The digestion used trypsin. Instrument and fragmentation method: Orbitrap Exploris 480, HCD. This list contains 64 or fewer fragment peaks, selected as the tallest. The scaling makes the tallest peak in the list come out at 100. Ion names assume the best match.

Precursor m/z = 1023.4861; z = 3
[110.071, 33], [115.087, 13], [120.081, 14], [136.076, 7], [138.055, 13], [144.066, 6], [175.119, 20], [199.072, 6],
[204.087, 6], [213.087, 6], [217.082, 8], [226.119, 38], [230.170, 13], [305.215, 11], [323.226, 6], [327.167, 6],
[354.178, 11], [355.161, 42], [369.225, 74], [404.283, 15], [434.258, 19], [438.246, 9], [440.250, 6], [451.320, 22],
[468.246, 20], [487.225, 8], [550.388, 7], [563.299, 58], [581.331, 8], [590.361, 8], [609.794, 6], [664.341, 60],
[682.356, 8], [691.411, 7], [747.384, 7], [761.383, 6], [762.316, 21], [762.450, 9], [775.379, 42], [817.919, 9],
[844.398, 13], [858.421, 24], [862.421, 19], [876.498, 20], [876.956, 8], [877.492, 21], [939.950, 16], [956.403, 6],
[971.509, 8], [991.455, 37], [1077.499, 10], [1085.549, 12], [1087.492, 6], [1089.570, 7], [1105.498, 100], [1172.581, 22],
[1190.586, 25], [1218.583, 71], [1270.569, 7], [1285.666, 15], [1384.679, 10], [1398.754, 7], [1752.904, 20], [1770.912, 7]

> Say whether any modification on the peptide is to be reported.
Yes. Modification entry: a TMTpro tag on the N-terminus and phosphorylation on S21.

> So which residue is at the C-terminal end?
R = arginine.

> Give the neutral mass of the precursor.
Mass (neutral) 3067.436 Da, computed as (m/z − 1.00728) × 3.

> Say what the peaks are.
175.119 [y1 +R], 369.225 [y3 +PP], 762.316 [y6 +PES[+79.9663]], 956.403 [y8 +GH], 1270.569 [y11 +SNL], 434.258 [b1 +[+304.2071]-E], 563.299 [b2 +E], 775.379 [b4 +PD], 991.455 [b6 +SE], 1105.498 [b7 +N], 1218.583 [b8 +I], 438.246 [y4-H3PO4], 664.341 [y6-H3PO4], 858.421 [y8-H3PO4], 971.509 [y9-H3PO4], 1085.549 [y10-H3PO4], 1172.581 [y11-H3PO4], 1285.666 [y12-H3PO4], 1398.754 [y13-H3PO4], 1752.904 [y16-H3PO4], 876.956 [y16-H3PO4 2+], 844.398 [b5-H2O], 1087.492 [b7-H2O], 747.384 [a4], 1077.499 [a7], 1190.586 [a8], 199.072 [SE-H2O internal], 213.087 [PD internal], 217.082 [SE internal], 226.119 [PQ internal], 355.161 [PQE internal], 468.246 [IPQE internal], 581.331 [PQELL internal], 110.071 [immonium H], 305.215 [cleaved tag]

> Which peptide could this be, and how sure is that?
[+304.2071]-EEPDSENIPQELLSNLGHPES[+79.9663]PPR (0.99)

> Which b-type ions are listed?
b1, b2, b4, b6, b7 and b8.

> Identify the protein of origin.
S-phase kinase-associated protein 2 (SKP2, Q13309), residues 44 to 67.